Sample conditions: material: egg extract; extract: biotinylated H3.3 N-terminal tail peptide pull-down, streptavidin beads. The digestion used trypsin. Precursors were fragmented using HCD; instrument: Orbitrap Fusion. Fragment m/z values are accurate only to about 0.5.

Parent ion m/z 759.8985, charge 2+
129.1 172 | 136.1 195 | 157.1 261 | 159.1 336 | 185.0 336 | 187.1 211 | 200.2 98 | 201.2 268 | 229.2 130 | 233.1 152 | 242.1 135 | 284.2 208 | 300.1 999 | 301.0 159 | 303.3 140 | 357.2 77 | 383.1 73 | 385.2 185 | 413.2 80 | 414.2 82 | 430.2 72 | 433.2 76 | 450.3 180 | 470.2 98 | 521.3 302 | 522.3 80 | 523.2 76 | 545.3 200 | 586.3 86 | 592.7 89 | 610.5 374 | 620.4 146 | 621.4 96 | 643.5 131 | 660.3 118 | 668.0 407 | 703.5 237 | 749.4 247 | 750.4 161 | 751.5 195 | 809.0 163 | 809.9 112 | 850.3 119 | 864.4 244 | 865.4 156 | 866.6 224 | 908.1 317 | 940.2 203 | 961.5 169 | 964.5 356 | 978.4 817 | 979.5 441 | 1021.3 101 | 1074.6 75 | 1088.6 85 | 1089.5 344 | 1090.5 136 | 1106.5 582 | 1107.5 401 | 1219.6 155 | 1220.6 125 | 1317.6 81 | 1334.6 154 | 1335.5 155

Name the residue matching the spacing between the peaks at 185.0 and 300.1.
Observed 115.1, residue mass 115.0, matched to aspartate (D).

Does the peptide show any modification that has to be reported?
No modifications to list.

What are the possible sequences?
LADLQNDEVAFRK
Confidence in the match: 0.99

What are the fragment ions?
- 300.1: b3
- 978.4: y8
- 1106.5: y9
- 979.5: y8 iso1
- 668.0: y11^2
- 1107.5: y9 iso1
- 610.5: y10^2
- 1089.5: y9-NH3
- 185.0: b2
- 521.3: y4
- 157.1: a2
- 749.4: y6
- 864.4: y7
- 703.5: y12^2
- 385.2: a4
- 450.3: y3
- 129.1: y1-H2O
- 865.4: y7 iso1
- 1335.5: y11 iso1
- 1219.6: y10
- 1334.6: y11
- 620.4: y5
- 303.3: y2
- 1090.5: y9-NH3 iso1
- 1220.6: y10 iso1
- 1317.6: y11-NH3
- 522.3: y4 iso1
- 413.2: b4
- 433.2: y3-NH3

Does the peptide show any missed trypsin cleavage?
Total missed: 1 (after R12).

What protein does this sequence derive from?
Small ribosomal subunit protein eS1A (rps3a-a, Q801S3), residues 71 to 83; the same sequence is also encoded elsewhere (other genes: 1).